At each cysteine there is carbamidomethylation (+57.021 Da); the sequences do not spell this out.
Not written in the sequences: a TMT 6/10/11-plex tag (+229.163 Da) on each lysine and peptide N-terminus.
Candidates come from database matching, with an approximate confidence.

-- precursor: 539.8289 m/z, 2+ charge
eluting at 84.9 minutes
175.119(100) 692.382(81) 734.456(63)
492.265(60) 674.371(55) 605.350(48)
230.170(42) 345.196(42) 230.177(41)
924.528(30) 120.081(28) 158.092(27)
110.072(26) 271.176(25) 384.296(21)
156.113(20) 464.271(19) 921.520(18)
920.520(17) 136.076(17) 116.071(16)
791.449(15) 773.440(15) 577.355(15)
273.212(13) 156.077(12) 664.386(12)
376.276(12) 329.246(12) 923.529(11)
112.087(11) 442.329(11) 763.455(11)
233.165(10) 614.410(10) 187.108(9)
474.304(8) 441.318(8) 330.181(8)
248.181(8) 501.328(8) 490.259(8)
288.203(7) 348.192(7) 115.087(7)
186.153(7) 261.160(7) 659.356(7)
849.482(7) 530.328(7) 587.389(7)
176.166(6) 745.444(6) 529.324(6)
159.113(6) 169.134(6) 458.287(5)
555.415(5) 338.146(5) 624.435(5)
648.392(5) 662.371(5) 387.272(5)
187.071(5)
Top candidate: DFISVLR
Est. probability: 0.99
Could also be: none in contention
Formula: C47[13C]4H84N11[15N]O13; Intensity explained: 64%; Backbone bonds with an ion: 6 of 6; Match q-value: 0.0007; Protein match: RRP15-like protein (RRP15, Q9Y3B9); Organism: Homo sapiens; Residues whose order the peaks leave open: none
Explained peaks: 175.12 (y1), 288.20 (y2), 387.27 (y3), 474.30 (y4), 587.39 (y5), 734.46 (y6), 345.20 (b1), 492.27 (b2), 605.35 (b3), 692.38 (b4), 791.45 (b5), 158.09 (y1-NH3), 271.18 (y2-NH3), 674.37 (b4-H2O), 773.44 (b5-H2O), 464.27 (a2), 577.36 (a3), 664.39 (a4), 763.46 (a5), 159.11 (internal-SV-CO), 187.11 (internal-SV), 233.17 (internal-FI-CO), 261.16 (internal-FI), 330.18 (internal-FIS-H2O), 348.19 (internal-FIS), 112.09 (imm(R-NH3)), 120.08 (imm(F)), 230.17 (tag ion)

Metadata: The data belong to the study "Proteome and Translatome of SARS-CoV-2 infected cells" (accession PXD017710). Sample: Homo sapiens. The sample: run type: fraction series; material: cells; fraction: 6. Digestion of the proteins employed trypsin. Precursors were fragmented using HCD; instrument: Q Exactive HF.